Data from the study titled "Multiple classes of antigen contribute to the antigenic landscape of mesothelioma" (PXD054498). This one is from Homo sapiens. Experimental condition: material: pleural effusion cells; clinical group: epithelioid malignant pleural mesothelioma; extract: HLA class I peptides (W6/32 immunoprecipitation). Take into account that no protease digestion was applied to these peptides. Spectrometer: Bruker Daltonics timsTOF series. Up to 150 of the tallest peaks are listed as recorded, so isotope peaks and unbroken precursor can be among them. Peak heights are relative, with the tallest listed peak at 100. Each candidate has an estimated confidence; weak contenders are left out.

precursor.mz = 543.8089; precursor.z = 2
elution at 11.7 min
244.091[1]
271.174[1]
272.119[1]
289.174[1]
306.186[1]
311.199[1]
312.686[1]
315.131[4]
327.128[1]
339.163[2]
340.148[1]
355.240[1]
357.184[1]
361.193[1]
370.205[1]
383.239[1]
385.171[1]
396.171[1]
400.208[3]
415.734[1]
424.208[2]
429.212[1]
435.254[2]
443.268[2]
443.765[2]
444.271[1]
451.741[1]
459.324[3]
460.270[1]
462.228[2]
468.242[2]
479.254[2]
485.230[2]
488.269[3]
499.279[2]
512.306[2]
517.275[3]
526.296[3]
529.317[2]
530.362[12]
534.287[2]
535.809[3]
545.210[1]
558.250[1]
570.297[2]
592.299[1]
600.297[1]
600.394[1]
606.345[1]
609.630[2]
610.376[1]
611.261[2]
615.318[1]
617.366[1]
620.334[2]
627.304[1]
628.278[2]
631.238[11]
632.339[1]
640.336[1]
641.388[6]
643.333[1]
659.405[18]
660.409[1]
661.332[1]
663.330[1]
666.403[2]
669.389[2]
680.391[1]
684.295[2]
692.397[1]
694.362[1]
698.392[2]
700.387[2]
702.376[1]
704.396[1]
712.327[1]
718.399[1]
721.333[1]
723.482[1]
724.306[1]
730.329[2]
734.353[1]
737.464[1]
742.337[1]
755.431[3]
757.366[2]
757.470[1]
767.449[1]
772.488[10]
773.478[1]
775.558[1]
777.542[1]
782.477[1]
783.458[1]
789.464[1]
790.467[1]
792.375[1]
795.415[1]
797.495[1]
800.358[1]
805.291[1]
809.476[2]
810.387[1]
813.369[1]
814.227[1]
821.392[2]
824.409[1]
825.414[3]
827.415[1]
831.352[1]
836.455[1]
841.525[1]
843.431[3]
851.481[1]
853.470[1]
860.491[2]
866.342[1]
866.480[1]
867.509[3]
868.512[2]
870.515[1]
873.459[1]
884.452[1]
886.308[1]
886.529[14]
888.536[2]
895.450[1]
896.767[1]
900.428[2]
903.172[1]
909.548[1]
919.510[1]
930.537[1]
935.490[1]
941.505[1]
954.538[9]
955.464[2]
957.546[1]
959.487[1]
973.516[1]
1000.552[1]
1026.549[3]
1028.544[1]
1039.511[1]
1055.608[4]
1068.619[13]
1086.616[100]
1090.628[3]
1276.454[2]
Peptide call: AENLEAAKKL [0.99]
Calculated mass: 1085.6081 Da
Precursor error: -4.4 ppm
Intensity explained: 48%
Cleavages seen: 6 of 9
Protein: Catenin delta-1 (CTNND1, O60716)
Protein's organism: Homo sapiens
Order not shown by the fragments: A1-E2, A7-K8, K9-L10
Annotation: 459.324 [y4], 530.362 [y5], 659.405 [y6], 772.488 [y7], 886.529 [y8], 443.765 [y8^2], 315.131 [b3], 628.278 [b6], 827.415 [b8], 641.388 [y6-H2O], 435.254 [y8-NH3^2], 499.279 [y9-H2O^2], 611.261 [b6-NH3], 810.387 [b8-NH3], 600.297 [a6], 1086.616 [precursor], 271.174 [int(AAK)], 272.119 [int(EAA)], 444.271 [y8^2 isotope], 660.409 [y6 isotope], 773.478 [y7 isotope]